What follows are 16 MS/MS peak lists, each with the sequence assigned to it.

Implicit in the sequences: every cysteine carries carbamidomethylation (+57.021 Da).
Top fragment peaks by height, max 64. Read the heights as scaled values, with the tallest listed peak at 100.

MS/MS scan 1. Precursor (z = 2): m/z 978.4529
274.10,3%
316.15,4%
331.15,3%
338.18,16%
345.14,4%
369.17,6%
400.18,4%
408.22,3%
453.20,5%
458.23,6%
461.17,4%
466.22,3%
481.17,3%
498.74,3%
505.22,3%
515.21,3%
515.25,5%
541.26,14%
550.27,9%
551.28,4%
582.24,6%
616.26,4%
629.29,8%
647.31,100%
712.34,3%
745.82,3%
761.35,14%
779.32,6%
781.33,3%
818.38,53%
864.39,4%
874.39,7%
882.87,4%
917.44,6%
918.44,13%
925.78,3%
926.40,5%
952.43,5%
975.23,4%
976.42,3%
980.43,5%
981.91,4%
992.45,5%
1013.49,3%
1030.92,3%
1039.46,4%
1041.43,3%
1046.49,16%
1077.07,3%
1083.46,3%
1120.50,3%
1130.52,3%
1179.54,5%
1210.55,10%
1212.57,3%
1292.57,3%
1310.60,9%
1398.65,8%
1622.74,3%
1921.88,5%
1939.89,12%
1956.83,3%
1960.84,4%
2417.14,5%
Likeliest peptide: IDSAATSTYEVGNPPDYR
Posterior probability: 99%
Close rivals: none
Mods: none; Theoretical neutral mass: 1954.8908 Da; Mass error: +0.2 ppm; Precursor neutral mass: 1954.891 Da
Fragment ions: 338.18 [y2], 453.20 [y3], 550.27 [y4], 647.31 [y5], 761.35 [y6], 818.38 [y7], 917.44 [y8], 1046.49 [y9], 1310.60 [y11], 864.39 [y16²⁺], 316.15 [b3], 458.23 [b5], 1039.46 [b10], 629.29 [y5-H2O], 1622.74 [y15-H2O], 369.17 [b4-H2O], 541.26 [b6-H2O], 1120.50 [b11-H2O], 1292.57 [b13-NH3], 345.14 [DSAA internal], 400.18 [EVGN internal]

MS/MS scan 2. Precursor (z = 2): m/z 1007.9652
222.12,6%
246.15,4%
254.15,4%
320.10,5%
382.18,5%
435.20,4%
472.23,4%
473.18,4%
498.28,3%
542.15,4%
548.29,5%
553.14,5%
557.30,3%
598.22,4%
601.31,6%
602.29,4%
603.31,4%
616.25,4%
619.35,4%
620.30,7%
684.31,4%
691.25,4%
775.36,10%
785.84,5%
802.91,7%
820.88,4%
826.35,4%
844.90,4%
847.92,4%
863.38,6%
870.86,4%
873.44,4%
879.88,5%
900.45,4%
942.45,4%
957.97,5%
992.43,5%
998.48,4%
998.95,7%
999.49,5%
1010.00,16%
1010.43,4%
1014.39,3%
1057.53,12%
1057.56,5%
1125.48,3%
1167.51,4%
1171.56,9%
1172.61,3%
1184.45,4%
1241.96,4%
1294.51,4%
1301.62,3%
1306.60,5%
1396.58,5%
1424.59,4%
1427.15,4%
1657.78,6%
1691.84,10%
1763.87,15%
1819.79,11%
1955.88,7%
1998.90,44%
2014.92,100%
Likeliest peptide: EVEEEVENPEMVDLPEK
Posterior probability: 90%
Close rivals: none
Mods: none; Theoretical neutral mass: 2013.9089 Da; Mass error: +3.5 ppm; Precursor neutral mass: 2013.916 Da
Fragment ions: 601.31 [y5], 1057.53 [y9], 1171.56 [y10], 1657.78 [y14], 616.25 [b5], 942.45 [y8-H2O], 472.23 [y8-NH3²⁺], 820.88 [y14-NH3²⁺], 826.35 [b7-H2O], 1396.58 [b12-H2O], 998.95 [precursor-H2O²⁺], 2014.92 [precursor]

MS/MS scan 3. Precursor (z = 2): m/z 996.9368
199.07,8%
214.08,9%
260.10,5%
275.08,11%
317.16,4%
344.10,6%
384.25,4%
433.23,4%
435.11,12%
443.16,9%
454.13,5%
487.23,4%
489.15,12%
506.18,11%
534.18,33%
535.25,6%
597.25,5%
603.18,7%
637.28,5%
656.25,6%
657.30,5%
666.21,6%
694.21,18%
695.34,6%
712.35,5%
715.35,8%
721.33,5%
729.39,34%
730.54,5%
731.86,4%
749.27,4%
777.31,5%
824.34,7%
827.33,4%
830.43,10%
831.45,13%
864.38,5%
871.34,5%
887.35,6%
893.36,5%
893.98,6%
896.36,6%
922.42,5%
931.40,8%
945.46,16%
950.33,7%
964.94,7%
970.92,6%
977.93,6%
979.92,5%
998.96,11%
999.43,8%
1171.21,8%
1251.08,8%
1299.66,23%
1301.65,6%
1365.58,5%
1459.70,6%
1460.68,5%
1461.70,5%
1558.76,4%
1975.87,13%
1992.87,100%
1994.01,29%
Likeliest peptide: CNCVCPGTVDTPSLQER
Posterior probability: 90%
Close rivals: none
Mods: only the fixed ones; Theoretical neutral mass: 1991.8499 Da; Mass error: +4.6 ppm; Precursor neutral mass: 1991.859 Da
Fragment ions: 729.39 [y6], 830.43 [y7], 945.46 [y8], 1299.66 [y12], 1459.70 [y13], 1558.76 [y14], 275.08 [b2], 435.11 [b3], 534.18 [b4], 694.21 [b5], 712.35 [y6-NH3], 721.33 [y13-H2O²⁺], 506.18 [a4], 1992.87 [precursor]

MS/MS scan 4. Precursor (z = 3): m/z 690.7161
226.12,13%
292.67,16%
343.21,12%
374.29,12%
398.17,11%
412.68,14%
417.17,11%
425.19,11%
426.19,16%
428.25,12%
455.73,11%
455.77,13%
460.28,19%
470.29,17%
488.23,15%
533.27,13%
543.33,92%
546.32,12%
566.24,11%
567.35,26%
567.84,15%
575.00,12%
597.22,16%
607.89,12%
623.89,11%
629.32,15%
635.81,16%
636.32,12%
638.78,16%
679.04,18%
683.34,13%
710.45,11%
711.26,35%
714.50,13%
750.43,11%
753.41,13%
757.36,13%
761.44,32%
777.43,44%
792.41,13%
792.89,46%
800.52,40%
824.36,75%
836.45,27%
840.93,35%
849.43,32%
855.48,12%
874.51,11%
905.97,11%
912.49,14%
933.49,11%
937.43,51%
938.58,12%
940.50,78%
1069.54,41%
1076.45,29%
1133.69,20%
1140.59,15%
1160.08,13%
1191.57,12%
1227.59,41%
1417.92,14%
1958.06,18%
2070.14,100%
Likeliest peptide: DSEQHGGLIPVHSLNLLLK
Posterior probability: 90%
Close rivals: none
Mods: none; Theoretical neutral mass: 2069.1269 Da; Mass error: -0.2 ppm; Precursor neutral mass: 2069.126 Da
Fragment ions: 800.52 [y7], 1133.69 [y10], 567.35 [y10²⁺], 623.89 [y11²⁺], 597.22 [b5], 711.26 [b7], 824.36 [b8], 412.68 [b8²⁺], 937.43 [b9], 635.81 [b12²⁺], 792.89 [b15²⁺], 849.43 [b16²⁺], 905.97 [b17²⁺], 460.28 [y8-H2O²⁺], 840.93 [b16-NH3²⁺], 428.25 [SLNL internal]

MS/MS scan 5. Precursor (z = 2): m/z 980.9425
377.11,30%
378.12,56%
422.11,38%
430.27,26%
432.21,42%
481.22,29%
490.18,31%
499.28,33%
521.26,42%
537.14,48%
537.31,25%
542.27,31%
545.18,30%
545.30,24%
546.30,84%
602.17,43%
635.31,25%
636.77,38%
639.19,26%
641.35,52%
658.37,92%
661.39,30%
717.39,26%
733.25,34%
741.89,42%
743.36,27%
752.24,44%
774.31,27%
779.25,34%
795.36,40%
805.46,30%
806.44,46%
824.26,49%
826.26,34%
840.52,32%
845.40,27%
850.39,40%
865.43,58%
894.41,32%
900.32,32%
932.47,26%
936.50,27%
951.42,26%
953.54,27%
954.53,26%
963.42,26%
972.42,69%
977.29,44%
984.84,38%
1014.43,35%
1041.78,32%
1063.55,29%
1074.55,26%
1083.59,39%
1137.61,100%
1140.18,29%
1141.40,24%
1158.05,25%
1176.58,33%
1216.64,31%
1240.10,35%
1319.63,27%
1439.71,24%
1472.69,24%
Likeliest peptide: TCCTDWGQFFLIQER
Posterior probability: 90%
Close rivals: none
Mods: only the fixed ones; Theoretical neutral mass: 1959.8608 Da; Mass error: +4.9 ppm; Precursor neutral mass: 1959.870 Da
Fragment ions: 432.21 [y3], 545.30 [y4], 658.37 [y5], 805.46 [y6], 1137.61 [y9], 850.39 [y13²⁺], 422.11 [b3], 824.26 [b6], 641.35 [y5-NH3], 1063.55 [y8-NH3], 972.42 [precursor-NH3²⁺]

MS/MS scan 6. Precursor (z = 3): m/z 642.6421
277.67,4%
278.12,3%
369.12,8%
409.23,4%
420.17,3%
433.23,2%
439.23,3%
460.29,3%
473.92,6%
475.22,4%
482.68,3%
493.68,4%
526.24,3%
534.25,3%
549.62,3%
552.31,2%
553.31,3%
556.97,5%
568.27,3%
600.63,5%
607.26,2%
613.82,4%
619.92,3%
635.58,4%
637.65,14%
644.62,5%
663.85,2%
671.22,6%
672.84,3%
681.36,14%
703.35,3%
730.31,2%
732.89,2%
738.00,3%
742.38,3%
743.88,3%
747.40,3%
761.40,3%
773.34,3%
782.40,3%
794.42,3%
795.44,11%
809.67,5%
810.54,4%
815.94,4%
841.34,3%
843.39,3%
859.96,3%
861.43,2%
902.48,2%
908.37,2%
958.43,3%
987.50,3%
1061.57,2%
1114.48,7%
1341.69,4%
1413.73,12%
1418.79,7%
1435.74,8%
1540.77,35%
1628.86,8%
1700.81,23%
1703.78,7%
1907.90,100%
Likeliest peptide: QPCGAADRFELELTYR
Posterior probability: 90%
Close rivals: none
Mods: only the fixed ones; Theoretical neutral mass: 1924.9101 Da; Mass error: -2.9 ppm; Precursor neutral mass: 1924.904 Da
Fragment ions: 439.23 [y3], 552.31 [y4], 681.36 [y5], 1341.69 [y10], 742.38 [y12²⁺], 1540.77 [y13], 1700.81 [y14], 369.12 [b3-NH3], 420.17 [b8-NH3²⁺], 1114.48 [b10-H2O]

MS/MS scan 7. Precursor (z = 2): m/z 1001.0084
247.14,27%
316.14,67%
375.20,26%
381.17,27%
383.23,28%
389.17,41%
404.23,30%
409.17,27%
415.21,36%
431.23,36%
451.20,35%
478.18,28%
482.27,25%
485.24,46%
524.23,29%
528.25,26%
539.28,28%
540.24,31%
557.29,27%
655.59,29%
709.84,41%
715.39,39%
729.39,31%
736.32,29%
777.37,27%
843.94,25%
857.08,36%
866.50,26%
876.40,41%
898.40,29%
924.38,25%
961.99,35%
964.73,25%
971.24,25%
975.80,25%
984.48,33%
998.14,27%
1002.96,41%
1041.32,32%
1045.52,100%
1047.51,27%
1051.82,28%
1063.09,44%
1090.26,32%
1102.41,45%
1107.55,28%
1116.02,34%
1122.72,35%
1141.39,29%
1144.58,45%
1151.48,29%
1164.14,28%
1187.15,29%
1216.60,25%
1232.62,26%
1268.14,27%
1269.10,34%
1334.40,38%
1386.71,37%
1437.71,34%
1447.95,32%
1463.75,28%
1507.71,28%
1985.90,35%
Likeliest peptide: LSDLQSVNVGLFDQYFR
Posterior probability: 90%
Close rivals: none
Mods: none; Theoretical neutral mass: 2000.0003 Da; Mass error: +1.0 ppm; Precursor neutral mass: 2000.002 Da
Fragment ions: 485.24 [y3], 1045.52 [y8], 1144.58 [y9], 557.29 [b5], 539.28 [b5-H2O]

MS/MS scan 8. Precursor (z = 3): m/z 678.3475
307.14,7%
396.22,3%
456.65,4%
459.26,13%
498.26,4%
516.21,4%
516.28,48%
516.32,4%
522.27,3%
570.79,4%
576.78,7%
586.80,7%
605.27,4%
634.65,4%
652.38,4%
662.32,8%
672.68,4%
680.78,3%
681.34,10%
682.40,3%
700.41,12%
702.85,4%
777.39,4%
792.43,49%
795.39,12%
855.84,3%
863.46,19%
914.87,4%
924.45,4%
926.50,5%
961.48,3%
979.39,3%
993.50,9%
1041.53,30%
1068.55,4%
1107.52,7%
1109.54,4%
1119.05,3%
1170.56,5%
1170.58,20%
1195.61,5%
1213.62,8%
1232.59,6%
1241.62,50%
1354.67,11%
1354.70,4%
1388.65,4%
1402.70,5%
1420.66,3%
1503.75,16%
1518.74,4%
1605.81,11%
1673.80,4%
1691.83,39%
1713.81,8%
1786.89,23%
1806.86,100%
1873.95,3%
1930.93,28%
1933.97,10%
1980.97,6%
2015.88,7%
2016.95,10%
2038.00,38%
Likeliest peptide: VFLRPSPEDEAIYGPNTK
Posterior probability: 99%
Close rivals: none
Mods: none; Theoretical neutral mass: 2032.0266 Da; Mass error: -2.9 ppm; Precursor neutral mass: 2032.021 Da
Fragment ions: 459.26 [y4], 516.28 [y5], 792.43 [y7], 863.46 [y8], 1107.52 [y10], 1420.66 [y13], 1673.80 [y15], 1786.89 [y16], 1933.97 [y17], 700.41 [b6], 926.50 [b8], 1041.53 [b9], 1170.58 [b10], 1241.62 [b11], 1354.70 [b12], 498.26 [y5-H2O], 662.32 [y6-NH3], 682.40 [b6-H2O], 576.78 [b10-H2O²⁺], 1213.62 [a11], 672.68 [precursor-NH3³⁺]

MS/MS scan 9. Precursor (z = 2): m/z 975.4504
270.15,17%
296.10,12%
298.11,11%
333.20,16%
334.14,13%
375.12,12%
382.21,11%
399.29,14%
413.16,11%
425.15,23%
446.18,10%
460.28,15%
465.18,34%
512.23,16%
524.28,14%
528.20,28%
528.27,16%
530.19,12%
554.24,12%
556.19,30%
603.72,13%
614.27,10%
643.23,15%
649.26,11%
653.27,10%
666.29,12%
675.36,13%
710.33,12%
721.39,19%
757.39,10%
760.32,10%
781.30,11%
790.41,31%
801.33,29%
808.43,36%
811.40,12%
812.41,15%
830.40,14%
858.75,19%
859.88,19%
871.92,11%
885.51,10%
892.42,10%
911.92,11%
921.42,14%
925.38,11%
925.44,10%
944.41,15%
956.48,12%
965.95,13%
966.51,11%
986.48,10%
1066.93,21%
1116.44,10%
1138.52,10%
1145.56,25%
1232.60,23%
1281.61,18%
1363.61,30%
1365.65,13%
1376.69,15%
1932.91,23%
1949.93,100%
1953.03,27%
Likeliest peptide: MTCYIDQLNTWYDVK
Posterior probability: 90%
Close rivals: none
Mods: only the fixed ones; Theoretical neutral mass: 1948.8699 Da; Mass error: +8.4 ppm; Precursor neutral mass: 1948.886 Da
Fragment ions: 524.28 [y4], 811.40 [y6], 925.44 [y7], 1281.61 [y10], 556.19 [b4], 1376.69 [y11-H2O], 375.12 [b3-H2O], 528.20 [a4]

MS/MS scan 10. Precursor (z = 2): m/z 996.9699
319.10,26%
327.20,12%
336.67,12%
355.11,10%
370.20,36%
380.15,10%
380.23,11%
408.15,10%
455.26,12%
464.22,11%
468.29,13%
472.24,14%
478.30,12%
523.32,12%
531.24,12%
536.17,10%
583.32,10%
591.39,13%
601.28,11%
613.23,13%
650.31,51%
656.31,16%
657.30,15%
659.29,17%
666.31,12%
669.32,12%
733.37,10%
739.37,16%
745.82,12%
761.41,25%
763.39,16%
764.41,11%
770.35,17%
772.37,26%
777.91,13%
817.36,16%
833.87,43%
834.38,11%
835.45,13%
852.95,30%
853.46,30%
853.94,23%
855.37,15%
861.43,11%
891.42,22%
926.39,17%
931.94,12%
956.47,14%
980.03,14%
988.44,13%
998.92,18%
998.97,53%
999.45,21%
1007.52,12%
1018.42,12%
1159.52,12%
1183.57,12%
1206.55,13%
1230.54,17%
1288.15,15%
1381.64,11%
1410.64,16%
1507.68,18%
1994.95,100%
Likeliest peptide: NVIQQCEDTAALWESTK
Posterior probability: 90%
Close rivals: none
Mods: only the fixed ones; Theoretical neutral mass: 1991.9259 Da; Mass error: -0.3 ppm; Precursor neutral mass: 1991.925 Da
Fragment ions: 650.31 [y5], 763.39 [y6], 1410.64 [y12], 833.87 [y14²⁺], 327.20 [b3], 455.26 [b4], 583.32 [b5], 1159.52 [b10], 1230.54 [b11], 855.37 [b7-NH3], 988.44 [precursor-NH3²⁺]

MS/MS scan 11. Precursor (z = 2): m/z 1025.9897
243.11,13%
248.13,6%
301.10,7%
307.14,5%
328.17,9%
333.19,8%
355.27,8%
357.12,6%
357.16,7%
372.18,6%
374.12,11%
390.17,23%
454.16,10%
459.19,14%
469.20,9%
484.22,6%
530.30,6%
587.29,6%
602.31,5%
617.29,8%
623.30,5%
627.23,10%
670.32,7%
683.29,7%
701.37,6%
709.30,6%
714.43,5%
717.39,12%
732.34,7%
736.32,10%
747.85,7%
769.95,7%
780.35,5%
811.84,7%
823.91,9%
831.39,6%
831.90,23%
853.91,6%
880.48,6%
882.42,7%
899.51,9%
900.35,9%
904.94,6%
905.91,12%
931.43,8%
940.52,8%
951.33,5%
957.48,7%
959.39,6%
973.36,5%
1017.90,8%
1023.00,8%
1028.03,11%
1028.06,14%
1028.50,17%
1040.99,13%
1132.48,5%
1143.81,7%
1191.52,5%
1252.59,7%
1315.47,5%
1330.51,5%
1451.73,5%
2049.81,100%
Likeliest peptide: NQFPSASDSSMGQLANLQR
Posterior probability: 90%
Close rivals: none
Mods: none; Theoretical neutral mass: 2049.9538 Da; Mass error: +5.4 ppm; Precursor neutral mass: 2049.965 Da
Fragment ions: 530.30 [y4], 714.43 [y6], 899.51 [y8], 831.39 [y16²⁺], 904.94 [y17²⁺], 243.11 [b2], 390.17 [b3], 732.34 [b7]

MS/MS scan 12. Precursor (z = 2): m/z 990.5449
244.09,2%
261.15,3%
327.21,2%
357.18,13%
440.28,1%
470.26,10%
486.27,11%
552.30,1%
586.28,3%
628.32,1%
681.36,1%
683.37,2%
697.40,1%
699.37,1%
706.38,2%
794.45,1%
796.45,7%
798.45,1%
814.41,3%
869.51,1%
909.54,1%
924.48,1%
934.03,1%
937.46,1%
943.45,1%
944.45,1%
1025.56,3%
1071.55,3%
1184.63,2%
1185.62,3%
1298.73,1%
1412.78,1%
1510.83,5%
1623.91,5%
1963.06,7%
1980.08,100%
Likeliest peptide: DQLIVNLLKEEQAPQNK
Posterior probability: 99%
Close rivals: none
Mods: none; Theoretical neutral mass: 1979.0688 Da; Mass error: +3.3 ppm; Precursor neutral mass: 1979.075 Da
Fragment ions: 261.15 [y2], 486.27 [y4], 814.41 [y7], 943.45 [y8], 1071.55 [y9], 1184.63 [y10], 706.38 [y12²⁺], 1510.83 [y13], 1623.91 [y14], 244.09 [b2], 357.18 [b3], 470.26 [b4], 683.37 [b6], 796.45 [b7], 909.54 [b8], 552.30 [b5-NH3], 1980.08 [precursor]

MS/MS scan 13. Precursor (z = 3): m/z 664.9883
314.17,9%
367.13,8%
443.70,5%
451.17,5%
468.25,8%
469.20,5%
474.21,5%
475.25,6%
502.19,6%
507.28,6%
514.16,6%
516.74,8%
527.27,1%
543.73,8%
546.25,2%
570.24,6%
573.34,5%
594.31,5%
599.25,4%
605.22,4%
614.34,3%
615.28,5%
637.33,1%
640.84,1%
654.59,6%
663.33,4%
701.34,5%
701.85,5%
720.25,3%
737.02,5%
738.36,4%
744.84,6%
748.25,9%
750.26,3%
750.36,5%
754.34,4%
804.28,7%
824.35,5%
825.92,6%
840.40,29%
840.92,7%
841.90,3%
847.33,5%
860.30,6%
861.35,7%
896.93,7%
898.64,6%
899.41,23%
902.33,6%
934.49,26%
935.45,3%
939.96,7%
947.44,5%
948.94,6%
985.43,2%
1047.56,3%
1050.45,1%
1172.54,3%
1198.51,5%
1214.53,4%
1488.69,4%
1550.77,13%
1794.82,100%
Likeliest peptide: VVDMFGCHLPVCAVNFK
Posterior probability: 90%
Close rivals: none
Mods: only the fixed ones; Theoretical neutral mass: 1991.9420 Da; Mass error: +0.5 ppm; Precursor neutral mass: 1991.943 Da
Fragment ions: 738.36 [y6], 934.49 [y8], 1047.56 [y9], 701.34 [y12²⁺], 840.40 [y14²⁺], 1794.82 [y15], 947.44 [y16²⁺], 314.17 [b3], 451.17 [DMFG internal], 502.19 [FGCH internal], 527.27 [PVCAV internal]

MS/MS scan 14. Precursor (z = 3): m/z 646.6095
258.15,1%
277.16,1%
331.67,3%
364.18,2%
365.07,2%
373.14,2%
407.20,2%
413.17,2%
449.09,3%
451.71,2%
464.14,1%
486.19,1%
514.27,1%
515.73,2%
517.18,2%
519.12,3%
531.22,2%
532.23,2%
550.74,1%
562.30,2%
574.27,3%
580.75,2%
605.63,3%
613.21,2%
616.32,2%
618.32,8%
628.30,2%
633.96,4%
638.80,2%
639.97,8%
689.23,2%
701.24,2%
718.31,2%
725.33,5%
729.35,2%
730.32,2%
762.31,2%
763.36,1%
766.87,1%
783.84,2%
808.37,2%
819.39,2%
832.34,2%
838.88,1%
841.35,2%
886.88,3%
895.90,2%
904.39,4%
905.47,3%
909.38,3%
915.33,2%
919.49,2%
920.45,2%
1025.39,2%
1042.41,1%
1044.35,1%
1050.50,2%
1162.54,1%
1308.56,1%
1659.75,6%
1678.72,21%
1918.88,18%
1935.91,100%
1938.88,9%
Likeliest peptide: MQNDSAENETAEGEEKR
Posterior probability: 90%
Close rivals: none
Mods: none; Theoretical neutral mass: 1936.8069 Da; Mass error: -0.1 ppm; Precursor neutral mass: 1936.807 Da
Fragment ions: 618.32 [y5], 1162.54 [y10], 725.33 [y13²⁺], 1678.72 [y15], 729.35 [y6-H2O], 451.71 [y8-NH3²⁺]

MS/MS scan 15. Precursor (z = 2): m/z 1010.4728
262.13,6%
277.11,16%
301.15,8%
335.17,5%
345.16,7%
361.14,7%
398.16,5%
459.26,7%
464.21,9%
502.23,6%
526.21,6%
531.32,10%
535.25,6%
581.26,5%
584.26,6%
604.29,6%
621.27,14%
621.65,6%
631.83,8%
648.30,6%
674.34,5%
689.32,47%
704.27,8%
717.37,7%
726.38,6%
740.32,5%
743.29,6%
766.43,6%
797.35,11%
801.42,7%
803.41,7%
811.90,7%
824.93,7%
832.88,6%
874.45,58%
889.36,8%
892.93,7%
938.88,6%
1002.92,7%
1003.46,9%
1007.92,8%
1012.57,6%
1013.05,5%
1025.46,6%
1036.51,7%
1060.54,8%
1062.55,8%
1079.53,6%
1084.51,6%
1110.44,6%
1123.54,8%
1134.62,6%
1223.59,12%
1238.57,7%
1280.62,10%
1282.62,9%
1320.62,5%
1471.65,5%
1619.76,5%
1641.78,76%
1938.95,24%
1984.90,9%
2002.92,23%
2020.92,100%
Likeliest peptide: YGGTPYTGYWALCAAVNR
Posterior probability: 90%
Close rivals: none
Mods: only the fixed ones; Theoretical neutral mass: 2018.9309 Da; Mass error: +0.1 ppm; Precursor neutral mass: 2018.931 Da
Fragment ions: 459.26 [y4], 803.41 [y7], 874.45 [y8], 1060.54 [y9], 1223.59 [y10], 1280.62 [y11], 1641.78 [y14], 740.32 [b7], 797.35 [b8], 621.27 [b6-H2O]

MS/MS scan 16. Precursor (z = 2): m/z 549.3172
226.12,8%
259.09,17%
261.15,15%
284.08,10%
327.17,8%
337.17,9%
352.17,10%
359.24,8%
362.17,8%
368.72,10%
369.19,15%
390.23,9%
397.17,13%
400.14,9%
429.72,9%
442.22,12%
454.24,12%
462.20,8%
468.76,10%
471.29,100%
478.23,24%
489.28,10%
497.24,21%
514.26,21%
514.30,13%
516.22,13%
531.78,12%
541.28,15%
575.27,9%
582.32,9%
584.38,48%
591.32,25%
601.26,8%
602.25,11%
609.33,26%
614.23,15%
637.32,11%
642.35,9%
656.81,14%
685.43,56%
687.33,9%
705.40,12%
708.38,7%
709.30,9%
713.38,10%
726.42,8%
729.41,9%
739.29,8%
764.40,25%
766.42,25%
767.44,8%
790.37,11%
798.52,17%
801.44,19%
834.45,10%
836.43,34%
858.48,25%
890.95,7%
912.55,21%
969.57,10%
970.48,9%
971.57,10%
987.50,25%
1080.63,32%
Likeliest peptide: QGNLTLPLNK
Posterior probability: 99%
Close rivals: none
Mods: none; Theoretical neutral mass: 1096.6241 Da; Mass error: -3.8 ppm; Precursor neutral mass: 1096.620 Da
Fragment ions: 261.15 [y2], 471.29 [y4], 584.38 [y5], 685.43 [y6], 798.52 [y7], 912.55 [y8], 969.57 [y9], 514.26 [b5], 497.24 [b5-NH3], 609.33 [b6-H2O]

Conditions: Derived from Mus musculus. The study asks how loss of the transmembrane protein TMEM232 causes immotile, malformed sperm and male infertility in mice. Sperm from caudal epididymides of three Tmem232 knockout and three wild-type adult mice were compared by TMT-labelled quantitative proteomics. Enzyme used for proteolysis: trypsin. Measurements were performed with timsTOF Pro as the instrument. Multiply charged fragments may be listed at their singly charged m/z, since the data were charge-deconvoluted.